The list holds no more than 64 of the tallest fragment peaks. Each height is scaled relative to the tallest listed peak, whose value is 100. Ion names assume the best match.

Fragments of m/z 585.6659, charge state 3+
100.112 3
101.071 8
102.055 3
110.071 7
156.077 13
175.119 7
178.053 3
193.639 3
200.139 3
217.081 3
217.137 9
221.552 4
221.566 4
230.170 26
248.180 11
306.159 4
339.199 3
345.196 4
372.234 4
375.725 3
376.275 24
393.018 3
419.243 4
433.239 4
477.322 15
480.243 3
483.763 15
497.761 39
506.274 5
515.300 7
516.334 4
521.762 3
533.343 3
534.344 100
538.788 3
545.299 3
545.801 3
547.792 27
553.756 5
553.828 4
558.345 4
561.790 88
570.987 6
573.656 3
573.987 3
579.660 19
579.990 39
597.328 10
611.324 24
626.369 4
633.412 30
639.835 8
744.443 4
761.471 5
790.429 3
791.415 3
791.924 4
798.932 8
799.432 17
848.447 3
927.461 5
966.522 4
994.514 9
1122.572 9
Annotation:
mz,ion
101.071,imm(Q)
102.055,imm(E)
193.639,b1^2
217.081,int SE
230.170,cleaved tag
339.199,b4^2
372.234,y5-H2O^2
376.275,y1
433.239,b6^2
477.322,y2
497.761,b7^2
516.334,y3-H2O
533.343,b2
534.344,y3
561.790,b8^2
579.660,precursor-H2O^3
579.990,precursor-NH3^3
611.324,b9^2
633.412,y4
639.835,b10^2
744.443,y5-NH3
761.471,y5
848.447,b6-NH3
966.522,a7
994.514,b7
1122.572,b8
Candidate: [TMT6plex]-RFGSTSEQVGTK[TMT6plex]
Confidence: 99%
Modified residues: a TMT 6/10/11-plex tag on the N-terminus and a TMT 6/10/11-plex tag on K12 | Theoretical neutral mass: 1753.9728 Da | Precursor mass error: +1.7 ppm | Intensity explained: 68% | Backbone bonds with an ion: 9 of 11 | Observed mass: 1753.976 Da

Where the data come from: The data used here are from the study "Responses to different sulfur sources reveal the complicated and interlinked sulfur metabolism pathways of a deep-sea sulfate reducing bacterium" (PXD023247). Taxonomy: Oceanidesulfovibrio marinus. The sample: run type: fraction series; strain: CS1; material: cells. The sample was digested using trypsin. Setup: Q Exactive Plus, HCD.